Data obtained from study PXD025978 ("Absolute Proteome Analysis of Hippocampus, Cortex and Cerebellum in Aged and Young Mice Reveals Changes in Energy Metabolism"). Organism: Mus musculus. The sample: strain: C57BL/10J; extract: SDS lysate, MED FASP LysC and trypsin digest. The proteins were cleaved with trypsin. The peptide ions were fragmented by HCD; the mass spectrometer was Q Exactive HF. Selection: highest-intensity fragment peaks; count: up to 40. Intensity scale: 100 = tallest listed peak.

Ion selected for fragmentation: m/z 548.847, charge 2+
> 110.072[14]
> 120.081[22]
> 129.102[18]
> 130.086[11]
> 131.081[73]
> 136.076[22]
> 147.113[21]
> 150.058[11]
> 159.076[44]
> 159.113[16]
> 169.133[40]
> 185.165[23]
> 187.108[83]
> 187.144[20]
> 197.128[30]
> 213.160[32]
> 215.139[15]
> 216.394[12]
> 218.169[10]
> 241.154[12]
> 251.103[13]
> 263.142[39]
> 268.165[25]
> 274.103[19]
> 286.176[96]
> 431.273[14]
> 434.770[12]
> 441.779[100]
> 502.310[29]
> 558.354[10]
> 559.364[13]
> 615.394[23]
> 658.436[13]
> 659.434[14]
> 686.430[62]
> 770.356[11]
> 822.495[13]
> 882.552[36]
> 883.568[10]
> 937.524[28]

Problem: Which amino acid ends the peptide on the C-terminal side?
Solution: Lysine (K)

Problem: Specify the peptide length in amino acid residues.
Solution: The peptide has 11 residues.

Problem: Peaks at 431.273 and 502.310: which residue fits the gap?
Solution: The distance between the peaks is 71.037, which fits the residue mass of alanine (A), 71.037.

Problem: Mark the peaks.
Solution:
147.11  y1
431.27  y4
502.31  y5
615.39  y6
686.43  y7
882.55  y9
441.78  y9^2
215.14  b2
129.10  y1-H2O
130.09  y1-NH3
197.13  b2-H2O
187.14  a2
268.17  internal PVA

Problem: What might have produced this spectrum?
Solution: {"LTPVAIAAGRK": "high, 99%"}

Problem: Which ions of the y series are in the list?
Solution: y1, y4, y5, y6, y7 and y9.

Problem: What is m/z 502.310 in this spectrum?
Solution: It is y5 at m/z 502.310: the last 5 residues (AAGRK), charge 1+.